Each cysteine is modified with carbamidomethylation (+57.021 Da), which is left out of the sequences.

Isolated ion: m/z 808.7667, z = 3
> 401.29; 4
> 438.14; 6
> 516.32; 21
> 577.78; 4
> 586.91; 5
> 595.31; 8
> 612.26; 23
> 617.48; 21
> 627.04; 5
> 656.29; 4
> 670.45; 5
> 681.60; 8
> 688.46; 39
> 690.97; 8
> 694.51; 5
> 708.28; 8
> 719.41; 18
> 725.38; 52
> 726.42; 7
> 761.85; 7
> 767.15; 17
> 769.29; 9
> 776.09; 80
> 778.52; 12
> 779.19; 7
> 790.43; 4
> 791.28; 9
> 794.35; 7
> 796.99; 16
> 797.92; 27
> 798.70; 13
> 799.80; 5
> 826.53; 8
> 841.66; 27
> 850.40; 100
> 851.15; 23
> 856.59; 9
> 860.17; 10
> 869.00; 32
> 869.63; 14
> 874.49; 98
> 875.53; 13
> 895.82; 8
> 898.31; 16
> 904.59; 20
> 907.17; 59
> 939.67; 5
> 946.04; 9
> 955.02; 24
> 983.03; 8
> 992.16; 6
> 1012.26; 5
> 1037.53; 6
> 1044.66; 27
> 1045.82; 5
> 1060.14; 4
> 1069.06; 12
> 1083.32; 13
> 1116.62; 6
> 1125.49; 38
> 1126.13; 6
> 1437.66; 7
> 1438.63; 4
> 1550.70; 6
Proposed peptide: IQEAGLISGPANTQGIWATDLLR
How sure: 99%
Modifications: none | Molecular formula: C107H174N30O34 | Backbone bonds with an ion: 15 of 22 | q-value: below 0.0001 | Observed mass: 2423.278 Da
Labelled peaks:
> 401.29; 4 [y3]
> 438.14; 6 [unassigned]
> 516.32; 21 [y4]
> 577.78; 4 [unassigned]
> 586.91; 5 [y10^2]
> 595.31; 8 [b6-NH3]
> 612.26; 23 [b6]
> 617.48; 21 [y5]
> 627.04; 5 [b13^2]
> 656.29; 4 [unassigned]
> 670.45; 5 [y6-H2O]
> 681.60; 8 [unassigned]
> 688.46; 39 [y6]
> 690.97; 8 [b14^2]
> 694.51; 5 [y12^2]
> 708.28; 8 [b7-NH3]
> 719.41; 18 [b15^2]
> 725.38; 52 [b7]
> 726.42; 7 [b7 isotope]
> 761.85; 7 [unassigned]
> 767.15; 17 [b16-H2O^2]
> 769.29; 9 [unassigned]
> 776.09; 80 [b16^2]
> 778.52; 12 [y14^2]
> 779.19; 7 [unassigned]
> 790.43; 4 [unassigned]
> 791.28; 9 [unassigned]
> 794.35; 7 [b8-H2O]
> 796.99; 16 [unassigned]
> 797.92; 27 [y15-H2O^2]
> 798.70; 13 [unassigned]
> 799.80; 5 [unassigned]
> 826.53; 8 [unassigned]
> 841.66; 27 [unassigned]
> 850.40; 100 [y16^2]
> 851.15; 23 [unassigned]
> 856.59; 9 [y7-H2O]
> 860.17; 10 [b17-H2O^2]
> 869.00; 32 [b17^2]
> 869.63; 14 [b9]
> 874.49; 98 [y7]
> 875.53; 13 [y7 isotope]
> 895.82; 8 [unassigned]
> 898.31; 16 [unassigned]
> 904.59; 20 [b18^2]
> 907.17; 59 [y17^2]
> 939.67; 5 [unassigned]
> 946.04; 9 [b19-H2O^2]
> 955.02; 24 [unassigned]
> 983.03; 8 [y19-H2O^2]
> 992.16; 6 [y19^2]
> 1012.26; 5 [unassigned]
> 1037.53; 6 [b11]
> 1044.66; 27 [y9]
> 1045.82; 5 [y9 isotope]
> 1060.14; 4 [b21-H2O^2]
> 1069.06; 12 [b21^2]
> 1083.32; 13 [y21-H2O^2]
> 1116.62; 6 [b22-H2O^2]
> 1125.49; 38 [b22^2]
> 1126.13; 6 [unassigned]
> 1437.66; 7 [b15]
> 1438.63; 4 [b15 isotope]
> 1550.70; 6 [b16]

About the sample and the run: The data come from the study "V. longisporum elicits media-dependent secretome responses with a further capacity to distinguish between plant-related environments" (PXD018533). The sample was obtained from Verticillium longisporum. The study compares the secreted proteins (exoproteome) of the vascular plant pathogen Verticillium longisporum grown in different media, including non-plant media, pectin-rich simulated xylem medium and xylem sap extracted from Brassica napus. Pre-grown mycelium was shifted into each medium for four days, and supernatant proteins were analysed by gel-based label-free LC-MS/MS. Sample details: strain: Vl43; material: culture supernatant (exoproteome); medium: simulated xylem medium; time: 4 days in test medium after 4 days pre-culture. Digestion: trypsin. Precursors were fragmented using CID; instrument: LTQ Orbitrap Velos. Fragment m/z values are accurate only to about 0.5.